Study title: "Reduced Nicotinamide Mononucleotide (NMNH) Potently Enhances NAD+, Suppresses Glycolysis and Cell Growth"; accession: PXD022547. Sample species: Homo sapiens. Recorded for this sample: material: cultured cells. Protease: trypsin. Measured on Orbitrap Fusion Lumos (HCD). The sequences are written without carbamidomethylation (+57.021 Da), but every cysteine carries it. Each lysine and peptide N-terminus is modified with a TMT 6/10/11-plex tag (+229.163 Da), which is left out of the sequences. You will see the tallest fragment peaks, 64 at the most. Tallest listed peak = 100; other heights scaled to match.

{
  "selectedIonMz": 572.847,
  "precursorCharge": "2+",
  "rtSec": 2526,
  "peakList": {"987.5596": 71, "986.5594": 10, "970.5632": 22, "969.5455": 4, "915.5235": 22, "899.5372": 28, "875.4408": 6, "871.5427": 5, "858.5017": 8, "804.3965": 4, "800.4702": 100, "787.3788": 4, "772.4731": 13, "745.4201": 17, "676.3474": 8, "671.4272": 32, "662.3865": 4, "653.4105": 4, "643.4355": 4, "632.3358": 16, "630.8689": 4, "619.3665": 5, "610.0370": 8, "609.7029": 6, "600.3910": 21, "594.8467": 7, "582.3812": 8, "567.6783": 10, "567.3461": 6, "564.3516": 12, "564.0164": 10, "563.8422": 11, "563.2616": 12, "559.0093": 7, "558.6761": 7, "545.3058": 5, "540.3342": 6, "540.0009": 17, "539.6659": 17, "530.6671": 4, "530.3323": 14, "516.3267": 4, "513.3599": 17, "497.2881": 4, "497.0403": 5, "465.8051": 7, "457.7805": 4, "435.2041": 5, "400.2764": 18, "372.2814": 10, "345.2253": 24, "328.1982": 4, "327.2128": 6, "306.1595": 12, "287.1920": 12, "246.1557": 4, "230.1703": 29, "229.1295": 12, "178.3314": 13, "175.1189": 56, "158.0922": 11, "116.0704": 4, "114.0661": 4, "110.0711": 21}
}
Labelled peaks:
175.1189 y1
246.1557 y2
345.2253 y3
545.3058 y5
632.3358 y6
745.4201 y7
858.5017 y8
287.1920 b1
400.2764 b2
513.3599 b3
600.3910 b4
671.4272 b5
800.4702 b6
899.5372 b7
158.0922 y1-NH3
229.1295 y2-NH3
327.2128 y3-H2O
328.1982 y3-NH3
582.3812 b4-H2O
653.4105 b5-H2O
372.2814 a2
643.4355 a5
772.4731 a6
871.5427 a7
563.8422 prec-H2O^2
230.1703 tag ion
Candidate: GLLSAEVAR, 99%
Formula: C47[13C]4H90N13[15N]O15; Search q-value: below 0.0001; Protein: Plectin (PLEC, Q15149); Protein's organism: Homo sapiens; Observed mass: 1143.679 Da